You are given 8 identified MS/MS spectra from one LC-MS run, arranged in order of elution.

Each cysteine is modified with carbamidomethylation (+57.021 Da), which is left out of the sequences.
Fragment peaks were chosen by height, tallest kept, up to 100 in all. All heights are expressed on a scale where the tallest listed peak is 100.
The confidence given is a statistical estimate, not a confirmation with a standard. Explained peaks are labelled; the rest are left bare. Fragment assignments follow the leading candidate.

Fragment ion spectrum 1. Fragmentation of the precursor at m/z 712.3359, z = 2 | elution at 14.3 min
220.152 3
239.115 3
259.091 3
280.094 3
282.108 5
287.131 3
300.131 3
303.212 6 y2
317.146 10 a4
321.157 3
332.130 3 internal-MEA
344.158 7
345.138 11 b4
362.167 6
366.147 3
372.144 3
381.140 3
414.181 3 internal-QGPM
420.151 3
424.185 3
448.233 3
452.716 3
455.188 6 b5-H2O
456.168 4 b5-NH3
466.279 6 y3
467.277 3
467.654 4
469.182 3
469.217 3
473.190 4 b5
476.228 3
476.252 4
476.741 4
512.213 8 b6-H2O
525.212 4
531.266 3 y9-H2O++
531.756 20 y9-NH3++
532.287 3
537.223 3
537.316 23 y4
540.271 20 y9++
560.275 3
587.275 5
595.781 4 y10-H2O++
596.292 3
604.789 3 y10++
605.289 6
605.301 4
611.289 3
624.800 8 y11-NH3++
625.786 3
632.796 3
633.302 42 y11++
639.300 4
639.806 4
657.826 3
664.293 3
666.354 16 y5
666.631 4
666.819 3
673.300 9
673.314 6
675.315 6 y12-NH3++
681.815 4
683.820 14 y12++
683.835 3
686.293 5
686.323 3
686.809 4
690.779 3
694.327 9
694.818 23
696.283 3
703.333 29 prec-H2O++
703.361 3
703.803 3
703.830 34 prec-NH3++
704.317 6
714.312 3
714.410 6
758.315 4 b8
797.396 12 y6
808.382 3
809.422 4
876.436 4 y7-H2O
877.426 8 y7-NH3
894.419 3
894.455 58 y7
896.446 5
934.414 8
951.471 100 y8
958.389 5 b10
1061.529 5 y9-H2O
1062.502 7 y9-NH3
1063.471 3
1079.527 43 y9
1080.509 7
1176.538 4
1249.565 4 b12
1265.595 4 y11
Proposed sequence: GTGEQGPMEAYKR, probability 99%
Modified residues: none | Calculated mass: 1422.6562 Da | Precursor error: +0.8 ppm | Backbone bonds with an ion: 12 of 12

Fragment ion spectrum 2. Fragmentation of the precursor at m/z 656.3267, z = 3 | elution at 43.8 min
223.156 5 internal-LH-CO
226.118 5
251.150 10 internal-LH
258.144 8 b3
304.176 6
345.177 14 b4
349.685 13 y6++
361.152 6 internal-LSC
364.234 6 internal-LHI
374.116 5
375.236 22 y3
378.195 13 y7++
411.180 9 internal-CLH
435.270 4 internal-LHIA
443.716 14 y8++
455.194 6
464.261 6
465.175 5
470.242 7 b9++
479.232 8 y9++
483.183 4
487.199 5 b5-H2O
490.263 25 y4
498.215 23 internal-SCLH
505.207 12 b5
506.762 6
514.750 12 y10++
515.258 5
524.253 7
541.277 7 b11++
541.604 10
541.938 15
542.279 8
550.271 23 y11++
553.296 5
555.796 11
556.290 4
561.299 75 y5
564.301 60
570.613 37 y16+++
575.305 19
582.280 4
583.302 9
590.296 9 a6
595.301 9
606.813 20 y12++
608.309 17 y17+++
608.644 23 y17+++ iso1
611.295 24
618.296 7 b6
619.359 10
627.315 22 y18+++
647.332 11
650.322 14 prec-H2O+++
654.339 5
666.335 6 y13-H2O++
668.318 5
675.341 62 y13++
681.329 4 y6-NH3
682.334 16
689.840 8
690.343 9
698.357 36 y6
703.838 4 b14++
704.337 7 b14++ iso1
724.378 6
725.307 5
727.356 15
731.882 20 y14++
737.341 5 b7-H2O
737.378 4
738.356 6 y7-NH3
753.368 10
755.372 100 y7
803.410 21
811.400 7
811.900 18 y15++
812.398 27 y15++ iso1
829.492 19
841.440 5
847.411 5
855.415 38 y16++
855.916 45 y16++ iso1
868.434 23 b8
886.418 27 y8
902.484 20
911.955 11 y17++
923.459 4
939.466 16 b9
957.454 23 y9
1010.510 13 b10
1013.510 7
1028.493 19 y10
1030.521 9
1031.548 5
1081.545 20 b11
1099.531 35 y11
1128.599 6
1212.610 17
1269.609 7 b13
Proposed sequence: SGLSCLHIAAAMGHADTVR, probability 99%
Modified residues: only the fixed ones | Calculated mass: 1965.9513 Da | Precursor error: +3.5 ppm | Backbone bonds with an ion: 16 of 18

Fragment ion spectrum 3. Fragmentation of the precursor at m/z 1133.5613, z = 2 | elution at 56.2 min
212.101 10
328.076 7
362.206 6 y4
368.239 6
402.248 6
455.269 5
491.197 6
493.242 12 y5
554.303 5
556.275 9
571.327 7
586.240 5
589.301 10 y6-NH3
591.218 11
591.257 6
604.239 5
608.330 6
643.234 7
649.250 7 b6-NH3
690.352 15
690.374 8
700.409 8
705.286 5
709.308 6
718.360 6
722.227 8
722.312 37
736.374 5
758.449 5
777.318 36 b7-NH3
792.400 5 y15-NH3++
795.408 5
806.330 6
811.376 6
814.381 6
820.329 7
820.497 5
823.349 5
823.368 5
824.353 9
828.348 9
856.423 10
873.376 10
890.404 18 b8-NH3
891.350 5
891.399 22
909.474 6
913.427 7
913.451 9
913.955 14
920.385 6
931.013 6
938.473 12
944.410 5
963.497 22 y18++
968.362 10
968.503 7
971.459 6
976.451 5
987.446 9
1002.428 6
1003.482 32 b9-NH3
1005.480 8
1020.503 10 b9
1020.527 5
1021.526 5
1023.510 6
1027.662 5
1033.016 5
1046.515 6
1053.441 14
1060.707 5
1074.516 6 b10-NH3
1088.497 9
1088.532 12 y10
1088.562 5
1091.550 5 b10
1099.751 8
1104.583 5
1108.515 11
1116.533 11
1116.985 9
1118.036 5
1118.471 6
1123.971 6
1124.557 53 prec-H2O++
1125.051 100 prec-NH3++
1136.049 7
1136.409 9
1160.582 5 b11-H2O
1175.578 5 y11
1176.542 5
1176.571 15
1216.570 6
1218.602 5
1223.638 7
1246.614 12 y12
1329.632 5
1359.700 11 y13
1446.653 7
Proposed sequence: QPDPNNQLIASPQEQLMGSAK, probability 90%
Modified residues: none | Calculated mass: 2265.1059 Da | Precursor error: +0.9 ppm | Backbone bonds with an ion: 7 of 20
Probably co-isolated: VINDNPYGNGTAIFTTNGATAR, charge 2, m/z 1134.06; its peaks: b5 556.275, y7 690.352, y9 938.473, b12 1216.570, y12 1223.638

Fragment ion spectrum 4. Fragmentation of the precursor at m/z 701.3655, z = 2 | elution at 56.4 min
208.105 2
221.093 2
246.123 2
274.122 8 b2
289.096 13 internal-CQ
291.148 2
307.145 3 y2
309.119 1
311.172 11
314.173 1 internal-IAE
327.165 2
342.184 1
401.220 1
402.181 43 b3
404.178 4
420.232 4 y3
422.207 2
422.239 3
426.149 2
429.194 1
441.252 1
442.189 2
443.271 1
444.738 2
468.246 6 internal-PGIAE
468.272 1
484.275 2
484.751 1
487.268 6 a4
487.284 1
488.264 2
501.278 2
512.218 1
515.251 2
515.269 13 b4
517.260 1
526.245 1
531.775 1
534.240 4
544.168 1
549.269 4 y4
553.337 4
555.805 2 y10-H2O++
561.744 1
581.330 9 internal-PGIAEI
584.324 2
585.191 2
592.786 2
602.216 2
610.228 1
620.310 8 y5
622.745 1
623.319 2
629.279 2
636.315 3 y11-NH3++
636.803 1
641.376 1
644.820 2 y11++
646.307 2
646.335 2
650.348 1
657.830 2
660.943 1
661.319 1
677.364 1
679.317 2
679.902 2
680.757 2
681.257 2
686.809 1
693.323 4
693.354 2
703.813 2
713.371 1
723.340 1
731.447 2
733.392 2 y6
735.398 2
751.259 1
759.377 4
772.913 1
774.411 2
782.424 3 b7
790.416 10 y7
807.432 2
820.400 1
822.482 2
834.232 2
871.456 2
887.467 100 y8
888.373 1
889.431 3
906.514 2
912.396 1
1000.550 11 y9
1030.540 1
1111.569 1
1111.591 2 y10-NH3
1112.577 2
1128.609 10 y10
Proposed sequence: ICQIPGIAEICK, probability 99%
Modified residues: only the fixed ones | Calculated mass: 1400.7156 Da | Precursor error: +0.6 ppm | Backbone bonds with an ion: 10 of 11

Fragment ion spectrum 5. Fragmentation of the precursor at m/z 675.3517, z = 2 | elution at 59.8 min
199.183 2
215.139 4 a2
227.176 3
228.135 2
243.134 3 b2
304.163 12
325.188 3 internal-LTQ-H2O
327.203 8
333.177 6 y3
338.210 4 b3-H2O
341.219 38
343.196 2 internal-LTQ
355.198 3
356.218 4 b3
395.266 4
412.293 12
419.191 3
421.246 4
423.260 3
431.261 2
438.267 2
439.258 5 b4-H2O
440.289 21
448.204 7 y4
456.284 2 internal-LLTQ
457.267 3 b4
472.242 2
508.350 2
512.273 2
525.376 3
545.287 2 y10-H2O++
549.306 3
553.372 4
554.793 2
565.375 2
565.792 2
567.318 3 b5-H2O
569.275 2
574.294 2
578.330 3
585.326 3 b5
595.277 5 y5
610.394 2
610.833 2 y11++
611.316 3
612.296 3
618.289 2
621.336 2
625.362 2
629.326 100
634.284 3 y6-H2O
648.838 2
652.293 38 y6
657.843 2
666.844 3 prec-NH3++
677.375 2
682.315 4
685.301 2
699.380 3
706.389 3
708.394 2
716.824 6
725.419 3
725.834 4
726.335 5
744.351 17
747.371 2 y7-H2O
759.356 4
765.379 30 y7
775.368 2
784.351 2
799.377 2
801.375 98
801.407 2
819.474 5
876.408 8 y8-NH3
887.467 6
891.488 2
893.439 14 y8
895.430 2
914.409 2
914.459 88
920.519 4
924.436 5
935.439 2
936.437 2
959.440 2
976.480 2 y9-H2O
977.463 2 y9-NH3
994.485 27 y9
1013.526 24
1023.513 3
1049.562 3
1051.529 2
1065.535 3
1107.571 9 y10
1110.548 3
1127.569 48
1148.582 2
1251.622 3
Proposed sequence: ELLTQIGFDGEK, probability 99%
Modified residues: none | Calculated mass: 1348.6874 Da | Precursor error: +1.0 ppm | Backbone bonds with an ion: 9 of 11

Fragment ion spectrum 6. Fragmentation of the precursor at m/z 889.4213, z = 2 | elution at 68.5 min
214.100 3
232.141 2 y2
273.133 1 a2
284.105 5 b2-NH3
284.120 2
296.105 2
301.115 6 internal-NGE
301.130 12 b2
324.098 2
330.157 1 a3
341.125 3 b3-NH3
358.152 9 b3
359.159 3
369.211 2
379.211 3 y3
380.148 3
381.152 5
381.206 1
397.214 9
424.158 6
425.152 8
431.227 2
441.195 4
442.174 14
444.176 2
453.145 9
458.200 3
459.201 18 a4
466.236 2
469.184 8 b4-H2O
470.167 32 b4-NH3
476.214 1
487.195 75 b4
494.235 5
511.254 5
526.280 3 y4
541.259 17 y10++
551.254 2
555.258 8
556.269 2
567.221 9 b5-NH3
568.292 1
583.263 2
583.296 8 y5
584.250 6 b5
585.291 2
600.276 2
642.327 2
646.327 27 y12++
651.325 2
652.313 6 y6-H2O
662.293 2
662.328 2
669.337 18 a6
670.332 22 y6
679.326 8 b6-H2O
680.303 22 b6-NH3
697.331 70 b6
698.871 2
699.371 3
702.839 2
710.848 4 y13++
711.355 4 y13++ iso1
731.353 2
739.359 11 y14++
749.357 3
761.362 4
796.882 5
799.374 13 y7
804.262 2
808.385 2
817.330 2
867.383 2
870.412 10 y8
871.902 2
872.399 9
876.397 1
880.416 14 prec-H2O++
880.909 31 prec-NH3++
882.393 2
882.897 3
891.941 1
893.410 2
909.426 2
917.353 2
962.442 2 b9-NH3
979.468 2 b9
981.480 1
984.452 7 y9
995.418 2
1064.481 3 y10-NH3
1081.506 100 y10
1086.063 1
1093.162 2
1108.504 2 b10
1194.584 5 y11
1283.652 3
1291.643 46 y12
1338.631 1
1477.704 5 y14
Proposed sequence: WNGEPIPNAESGFFGR, probability 99%
Modified residues: none | Calculated mass: 1776.8220 Da | Precursor error: +3.4 ppm | Backbone bonds with an ion: 13 of 15

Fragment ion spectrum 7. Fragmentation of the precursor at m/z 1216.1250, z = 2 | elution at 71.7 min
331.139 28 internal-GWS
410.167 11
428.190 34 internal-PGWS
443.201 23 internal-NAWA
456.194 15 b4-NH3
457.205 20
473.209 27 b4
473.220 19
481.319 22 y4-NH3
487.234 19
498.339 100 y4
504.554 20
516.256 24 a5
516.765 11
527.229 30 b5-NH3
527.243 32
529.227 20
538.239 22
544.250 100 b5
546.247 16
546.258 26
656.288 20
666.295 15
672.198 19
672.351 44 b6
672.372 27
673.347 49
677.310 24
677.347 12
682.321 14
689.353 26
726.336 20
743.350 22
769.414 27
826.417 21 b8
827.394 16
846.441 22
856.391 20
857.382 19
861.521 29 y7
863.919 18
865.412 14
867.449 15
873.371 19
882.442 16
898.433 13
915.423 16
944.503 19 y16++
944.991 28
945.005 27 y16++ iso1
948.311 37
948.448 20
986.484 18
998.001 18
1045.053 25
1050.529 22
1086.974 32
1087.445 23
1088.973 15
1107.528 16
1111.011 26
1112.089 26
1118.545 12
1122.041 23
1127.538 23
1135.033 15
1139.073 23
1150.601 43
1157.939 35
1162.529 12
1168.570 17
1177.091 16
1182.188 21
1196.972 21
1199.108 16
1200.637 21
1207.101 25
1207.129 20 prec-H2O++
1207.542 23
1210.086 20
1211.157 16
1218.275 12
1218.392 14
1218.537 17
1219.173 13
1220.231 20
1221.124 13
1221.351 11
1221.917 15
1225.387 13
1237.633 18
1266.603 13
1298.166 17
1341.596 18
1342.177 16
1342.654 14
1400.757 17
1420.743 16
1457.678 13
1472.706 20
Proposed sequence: TNAWAKPGWSENVEYTVPLIR, probability 90%
Modified residues: none | Calculated mass: 2430.2332 Da | Precursor error: +0.9 ppm | Backbone bonds with an ion: 6 of 20

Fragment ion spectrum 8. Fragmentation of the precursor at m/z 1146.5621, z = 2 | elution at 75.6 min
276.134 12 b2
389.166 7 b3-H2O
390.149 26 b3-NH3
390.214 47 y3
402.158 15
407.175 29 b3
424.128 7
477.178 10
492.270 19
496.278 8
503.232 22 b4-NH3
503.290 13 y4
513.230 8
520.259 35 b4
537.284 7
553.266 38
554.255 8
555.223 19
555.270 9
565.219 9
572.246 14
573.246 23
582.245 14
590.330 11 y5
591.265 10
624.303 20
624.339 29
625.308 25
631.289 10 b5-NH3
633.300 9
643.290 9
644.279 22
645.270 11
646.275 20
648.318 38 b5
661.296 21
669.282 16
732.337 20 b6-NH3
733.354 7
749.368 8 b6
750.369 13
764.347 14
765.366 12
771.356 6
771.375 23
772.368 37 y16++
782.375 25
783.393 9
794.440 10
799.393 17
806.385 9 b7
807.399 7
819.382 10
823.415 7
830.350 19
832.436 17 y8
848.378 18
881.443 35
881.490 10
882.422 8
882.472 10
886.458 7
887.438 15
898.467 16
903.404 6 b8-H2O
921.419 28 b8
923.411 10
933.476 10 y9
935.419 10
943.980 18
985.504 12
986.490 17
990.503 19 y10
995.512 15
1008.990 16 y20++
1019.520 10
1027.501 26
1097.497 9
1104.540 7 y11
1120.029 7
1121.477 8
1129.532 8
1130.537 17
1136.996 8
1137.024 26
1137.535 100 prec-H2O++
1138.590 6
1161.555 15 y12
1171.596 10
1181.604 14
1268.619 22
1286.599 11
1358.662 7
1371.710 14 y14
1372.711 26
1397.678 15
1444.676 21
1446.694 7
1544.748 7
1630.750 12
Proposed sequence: QFMIQTGDPLGNGTGGQSIWGK, probability 99%
Modified residues: none | Calculated mass: 2291.1005 Da | Precursor error: +4.0 ppm | Backbone bonds with an ion: 15 of 21

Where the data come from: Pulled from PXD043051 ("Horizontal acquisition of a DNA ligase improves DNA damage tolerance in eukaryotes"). The sample was prepared from Adineta vaga. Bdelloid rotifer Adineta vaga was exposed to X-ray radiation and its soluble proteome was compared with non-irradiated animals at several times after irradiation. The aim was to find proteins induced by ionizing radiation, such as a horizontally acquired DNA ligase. Recorded for this sample: material: whole animal soluble protein extract. The peptides result from digestion with trypsin. Instrument used: timsTOF Pro.